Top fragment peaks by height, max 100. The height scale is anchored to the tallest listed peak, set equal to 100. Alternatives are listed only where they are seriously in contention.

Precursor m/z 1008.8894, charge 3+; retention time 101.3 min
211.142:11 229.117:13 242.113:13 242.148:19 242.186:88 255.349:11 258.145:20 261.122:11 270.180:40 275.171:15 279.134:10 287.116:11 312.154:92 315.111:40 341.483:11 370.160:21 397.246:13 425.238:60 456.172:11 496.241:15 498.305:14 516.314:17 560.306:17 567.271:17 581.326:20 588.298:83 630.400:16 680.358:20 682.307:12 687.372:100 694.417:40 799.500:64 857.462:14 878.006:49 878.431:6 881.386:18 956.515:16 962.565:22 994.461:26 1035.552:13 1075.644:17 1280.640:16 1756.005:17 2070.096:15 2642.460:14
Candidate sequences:
1. (cam)-IVPVDIYVPGC(cam)PPTAEALLYGLIQLQK, 40%
Measured neutral mass: 3023.646 Da
Identified fragments: [(275.17, "y2"), (516.31, "y4"), (799.50, "y7"), (962.57, "y8"), (1075.64, "y9"), (630.40, "y11++"), (878.01, "y16++"), (270.18, "b2"), (581.33, "b5"), (694.42, "b6"), (857.46, "b7"), (258.15, "y2-NH3"), (498.31, "y4-H2O"), (242.19, "a2"), (312.15, "int PVD"), (315.11, "int PGC(cam)"), (425.24, "int PVDI"), (496.24, "int PPTAE"), (588.30, "int PVDIY"), (687.37, "int PVDIYV")]

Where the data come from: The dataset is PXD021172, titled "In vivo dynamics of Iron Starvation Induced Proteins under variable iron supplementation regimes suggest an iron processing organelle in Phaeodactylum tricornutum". Taxonomy: Phaeodactylum tricornutum. Sample conditions: material: cells. The protein sample was treated with trypsin for digestion. Instrument used: Q Exactive Plus.